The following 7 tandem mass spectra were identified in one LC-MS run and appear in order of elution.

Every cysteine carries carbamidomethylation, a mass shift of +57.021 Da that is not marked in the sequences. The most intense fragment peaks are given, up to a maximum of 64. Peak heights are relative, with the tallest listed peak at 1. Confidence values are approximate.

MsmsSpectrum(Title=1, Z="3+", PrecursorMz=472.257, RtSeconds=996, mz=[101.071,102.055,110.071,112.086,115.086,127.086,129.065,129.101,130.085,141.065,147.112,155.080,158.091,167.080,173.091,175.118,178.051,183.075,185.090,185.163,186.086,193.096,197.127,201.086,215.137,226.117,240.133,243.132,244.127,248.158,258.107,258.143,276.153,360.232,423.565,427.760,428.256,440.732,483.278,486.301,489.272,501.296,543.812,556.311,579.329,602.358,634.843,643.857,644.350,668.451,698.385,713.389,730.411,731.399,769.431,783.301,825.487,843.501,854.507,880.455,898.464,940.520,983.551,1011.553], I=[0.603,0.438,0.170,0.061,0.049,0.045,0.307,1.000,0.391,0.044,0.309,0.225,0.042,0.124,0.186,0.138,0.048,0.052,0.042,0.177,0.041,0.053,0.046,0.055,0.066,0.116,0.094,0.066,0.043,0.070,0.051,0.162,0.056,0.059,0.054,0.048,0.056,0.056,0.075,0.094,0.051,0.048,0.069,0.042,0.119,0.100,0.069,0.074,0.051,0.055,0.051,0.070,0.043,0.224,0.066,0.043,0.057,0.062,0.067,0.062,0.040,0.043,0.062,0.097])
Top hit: GAEADKIRGQLEK (0.99)
Modifications: none
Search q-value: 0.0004
Order taken from the database: G1-A2, R8-G9, Q10-L11
Assignments:
101.071  a2
102.055  imm. E
112.086  imm. R-NH3
129.065  b2
129.101  y1-H2O
130.085  y1-NH3
147.112  y1
258.107  b3
258.143  y2-H2O
276.153  y2
440.732  b9-H2O²⁺
486.301  y8²⁺
543.812  y9²⁺
556.311  y5-H2O
579.329  y10²⁺
634.843  y11-H2O²⁺
643.857  y11²⁺
713.389  y6-NH3
730.411  y6
825.487  y7-H2O
843.501  y7
880.455  b9-H2O
898.464  b9

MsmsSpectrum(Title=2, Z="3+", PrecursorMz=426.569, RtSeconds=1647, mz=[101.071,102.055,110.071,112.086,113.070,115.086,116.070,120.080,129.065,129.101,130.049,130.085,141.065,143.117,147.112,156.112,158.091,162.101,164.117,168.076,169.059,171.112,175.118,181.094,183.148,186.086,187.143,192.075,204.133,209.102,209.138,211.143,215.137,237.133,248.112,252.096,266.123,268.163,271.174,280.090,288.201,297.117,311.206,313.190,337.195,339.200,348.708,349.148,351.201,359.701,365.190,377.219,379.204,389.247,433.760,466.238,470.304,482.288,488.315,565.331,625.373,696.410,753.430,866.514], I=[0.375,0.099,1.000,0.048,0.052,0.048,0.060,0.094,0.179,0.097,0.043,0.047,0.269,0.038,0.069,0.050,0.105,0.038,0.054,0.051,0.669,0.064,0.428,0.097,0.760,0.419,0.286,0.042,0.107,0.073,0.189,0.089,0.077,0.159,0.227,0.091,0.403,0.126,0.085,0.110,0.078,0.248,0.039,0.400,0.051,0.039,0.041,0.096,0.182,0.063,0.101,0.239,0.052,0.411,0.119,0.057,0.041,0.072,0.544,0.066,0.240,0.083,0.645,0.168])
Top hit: EGQPIGAHVTLR (0.99)
Modifications: none
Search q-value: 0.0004
Order taken from the database: E1-Q3
Assignments:
101.071  imm. Q
102.055  a1
110.071  imm. H
112.086  imm. R-NH3
129.065  internal-GA
143.117  internal-IG-CO
158.091  y1-NH3
169.059  b2-H2O
171.112  internal-IG
175.118  y1
183.148  internal-PI-CO
186.086  internal-GQ
187.143  internal-TL-CO
209.102  internal-AH
209.138  internal-HV-CO
211.143  internal-PI
215.137  internal-TL
237.133  internal-HV
266.123  internal-GAH
268.163  internal-PIG
271.174  y2-NH3
288.201  y2
297.117  b3-H2O
313.190  y5²⁺
339.200  internal-QPI
348.708  y6²⁺
365.190  internal-GAHV
377.219  y7²⁺
379.204  internal-IGAH
389.247  y3
433.760  y8²⁺
470.304  y4-H2O
482.288  y9²⁺
488.315  y4
625.373  y5
696.410  y6
753.430  y7
866.514  y8

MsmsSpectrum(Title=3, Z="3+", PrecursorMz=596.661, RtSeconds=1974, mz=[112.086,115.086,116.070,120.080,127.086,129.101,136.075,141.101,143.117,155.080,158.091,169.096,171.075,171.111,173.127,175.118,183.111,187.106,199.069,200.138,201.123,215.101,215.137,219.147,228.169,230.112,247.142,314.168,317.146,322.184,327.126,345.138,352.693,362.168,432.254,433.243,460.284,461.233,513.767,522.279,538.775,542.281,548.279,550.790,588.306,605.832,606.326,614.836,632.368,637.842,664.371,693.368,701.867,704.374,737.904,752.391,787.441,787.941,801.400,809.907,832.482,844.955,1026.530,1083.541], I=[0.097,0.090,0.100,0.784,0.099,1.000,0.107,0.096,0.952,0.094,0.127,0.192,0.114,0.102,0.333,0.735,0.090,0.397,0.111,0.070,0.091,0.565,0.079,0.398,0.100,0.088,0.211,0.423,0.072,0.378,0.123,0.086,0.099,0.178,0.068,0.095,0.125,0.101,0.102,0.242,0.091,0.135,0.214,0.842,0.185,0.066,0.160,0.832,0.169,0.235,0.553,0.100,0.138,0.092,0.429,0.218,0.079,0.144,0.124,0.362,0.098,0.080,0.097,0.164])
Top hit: VDVFVKGPGSGRETAIR (0.99)
Modifications: none
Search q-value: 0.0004
Order taken from the database: G7-G11, R12-E13, T14-I16
Assignments:
112.086  imm. R-NH3
120.080  imm. F
127.086  internal-GP-CO
155.080  internal-GP
158.091  y1-NH3
175.118  y1
187.106  a2
215.101  b2
219.147  internal-VF-CO
228.169  internal-VK
247.142  internal-VF
314.168  b3
362.168  internal-DVF
432.254  internal-FVKG
433.243  a4
460.284  y4
461.233  b4
513.767  b11-NH3²⁺
522.279  b11²⁺
542.281  y11-NH3²⁺
550.790  y11²⁺
605.832  y12-H2O²⁺
606.326  y12-NH3²⁺
614.836  y12²⁺
664.371  y13²⁺
737.904  y14²⁺
787.441  y15²⁺
787.941  y15²⁺+i
844.955  y16²⁺
1083.541  y11-NH3

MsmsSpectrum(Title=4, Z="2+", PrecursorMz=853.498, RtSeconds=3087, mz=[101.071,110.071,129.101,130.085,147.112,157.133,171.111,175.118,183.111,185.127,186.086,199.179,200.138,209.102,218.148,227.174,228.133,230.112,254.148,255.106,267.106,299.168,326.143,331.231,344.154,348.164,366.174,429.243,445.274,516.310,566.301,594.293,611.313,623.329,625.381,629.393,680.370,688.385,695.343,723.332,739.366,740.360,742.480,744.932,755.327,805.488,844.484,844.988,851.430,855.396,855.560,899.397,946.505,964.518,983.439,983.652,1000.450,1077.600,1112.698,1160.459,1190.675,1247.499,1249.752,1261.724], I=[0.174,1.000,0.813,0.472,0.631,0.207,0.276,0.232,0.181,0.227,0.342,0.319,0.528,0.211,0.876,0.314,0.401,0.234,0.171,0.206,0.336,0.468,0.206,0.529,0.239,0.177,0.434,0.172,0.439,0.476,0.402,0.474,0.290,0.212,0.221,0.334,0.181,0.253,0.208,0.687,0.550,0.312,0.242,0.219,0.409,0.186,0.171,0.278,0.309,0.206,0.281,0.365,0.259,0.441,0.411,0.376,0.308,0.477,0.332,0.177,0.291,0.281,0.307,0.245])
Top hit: LGGSAAHEKLLLANLAK (0.98)
Modifications: none
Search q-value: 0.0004
Order taken from the database: L1-G2, S4-A6
Assignments:
110.071  imm. H
129.101  y1-H2O
130.085  y1-NH3
147.112  y1
157.133  internal-LA-CO
171.111  b2
185.127  internal-LA
186.086  internal-AN
199.179  internal-LL-CO
200.138  a3
209.102  internal-AH
218.148  y2
227.174  internal-LL
228.133  b3
230.112  internal-SAA
267.106  internal-HE
299.168  internal-LAN
331.231  y3
445.274  y4
516.310  y5
566.301  a7
594.293  b7
625.381  y11²⁺
629.393  y6
688.385  b14²⁺
695.343  a8
723.332  b8
742.480  y7
744.932  b15²⁺
844.484  prec-H2O²⁺
844.988  prec-NH3²⁺
851.430  b9
855.560  y8
946.505  b10-H2O
964.518  b10
983.652  y9
1077.600  b11
1112.698  y10
1190.675  b12
1249.752  y11
1261.724  b13
Another precursor seems to contribute: DIHPEYVETQVSCTCGASFTTR [z=3] - y1 175.118, b3 366.174, y5 611.313, y7 739.366, b6 755.327, y8 899.397, b8 983.439, y9 1000.450, y11 1247.499

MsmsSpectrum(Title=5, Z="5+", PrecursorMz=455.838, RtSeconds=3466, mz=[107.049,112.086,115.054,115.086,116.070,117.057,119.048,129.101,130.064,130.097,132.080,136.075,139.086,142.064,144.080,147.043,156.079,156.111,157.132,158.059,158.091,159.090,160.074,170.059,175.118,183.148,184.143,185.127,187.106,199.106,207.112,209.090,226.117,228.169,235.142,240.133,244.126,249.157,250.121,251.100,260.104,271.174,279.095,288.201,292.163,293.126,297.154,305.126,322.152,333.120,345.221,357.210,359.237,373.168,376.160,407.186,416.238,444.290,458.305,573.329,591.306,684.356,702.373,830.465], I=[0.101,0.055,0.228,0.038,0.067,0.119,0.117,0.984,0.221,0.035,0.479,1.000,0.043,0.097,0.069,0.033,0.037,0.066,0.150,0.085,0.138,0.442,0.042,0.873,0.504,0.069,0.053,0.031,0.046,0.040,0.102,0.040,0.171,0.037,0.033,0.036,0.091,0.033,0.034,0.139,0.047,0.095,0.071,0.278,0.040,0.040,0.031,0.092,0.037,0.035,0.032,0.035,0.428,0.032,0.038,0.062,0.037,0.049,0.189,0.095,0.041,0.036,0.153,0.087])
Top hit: WYADKLYKDYVKEDVAIR (0.90)
Modifications: none
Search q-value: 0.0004
Order taken from the database: W1-V11
Assignments:
112.086  imm. R-NH3
136.075  imm. Y
158.091  y1-NH3
159.090  imm. W
175.118  y1
271.174  y2-NH3
288.201  y2
322.152  a2
357.210  internal-DKL
359.237  y3
373.168  internal-KED
407.186  internal-YKD
458.305  y4
573.329  y5
684.356  y6-H2O
702.373  y6
830.465  y7

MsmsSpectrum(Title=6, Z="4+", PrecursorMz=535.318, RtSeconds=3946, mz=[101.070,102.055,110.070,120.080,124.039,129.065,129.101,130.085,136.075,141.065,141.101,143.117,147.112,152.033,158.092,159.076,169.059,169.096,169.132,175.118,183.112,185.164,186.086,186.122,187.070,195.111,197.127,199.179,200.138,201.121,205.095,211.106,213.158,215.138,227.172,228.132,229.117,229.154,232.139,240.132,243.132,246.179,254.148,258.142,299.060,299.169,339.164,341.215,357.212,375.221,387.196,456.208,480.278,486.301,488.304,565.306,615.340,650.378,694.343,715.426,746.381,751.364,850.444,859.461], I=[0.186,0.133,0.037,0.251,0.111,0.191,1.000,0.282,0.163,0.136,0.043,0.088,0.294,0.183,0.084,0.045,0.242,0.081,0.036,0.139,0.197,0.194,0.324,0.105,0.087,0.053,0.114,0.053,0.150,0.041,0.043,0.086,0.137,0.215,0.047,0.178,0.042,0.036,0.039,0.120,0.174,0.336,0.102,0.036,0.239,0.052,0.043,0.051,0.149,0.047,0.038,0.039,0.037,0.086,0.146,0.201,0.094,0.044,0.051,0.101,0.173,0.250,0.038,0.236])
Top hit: GQLEKLTGKQVQLNILEVK (0.90)
Modifications: none
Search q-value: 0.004
Order taken from the database: G1-Q2, E4-L13, N14-I15
Assignments:
101.070  imm. Q
102.055  imm. E
129.101  y1-H2O
130.085  y1-NH3
147.112  y1
158.092  a2
169.059  b2-NH3
186.086  b2
229.154  y2-NH3
246.179  y2
299.169  b3
341.215  internal-VQL
357.212  y3-H2O
375.221  y3
488.304  y4
715.426  y6

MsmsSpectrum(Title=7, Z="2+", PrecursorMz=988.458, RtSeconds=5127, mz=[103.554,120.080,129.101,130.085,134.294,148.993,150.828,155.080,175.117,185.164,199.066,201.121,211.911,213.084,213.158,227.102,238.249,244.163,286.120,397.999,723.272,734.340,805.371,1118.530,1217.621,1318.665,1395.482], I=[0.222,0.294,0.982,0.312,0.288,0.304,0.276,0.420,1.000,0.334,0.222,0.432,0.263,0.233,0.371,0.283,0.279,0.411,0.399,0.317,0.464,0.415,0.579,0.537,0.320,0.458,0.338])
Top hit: DWPGMATVEAIAATGSQDR (0.90)
Modifications: none
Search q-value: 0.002
Order taken from the database: D1-A6, E9-I11, A13-D18
Assignments:
175.117  y1
286.120  internal-PGM
734.340  y7
805.371  y8
1118.530  y11
1217.621  y12
1318.665  y13

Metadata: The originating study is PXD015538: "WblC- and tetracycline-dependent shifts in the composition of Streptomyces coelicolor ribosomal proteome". Sampled organism(s): Streptomyces coelicolor A3(2). Sample details: strain: A3(2); material: 70S ribosome fraction; genotype: wblC deletion mutant; treatment: tetracycline; dose: 0.25 µg/ml; time: 2 h. The digest was prepared with trypsin. MS/MS on Q Exactive, fragmentation by HCD.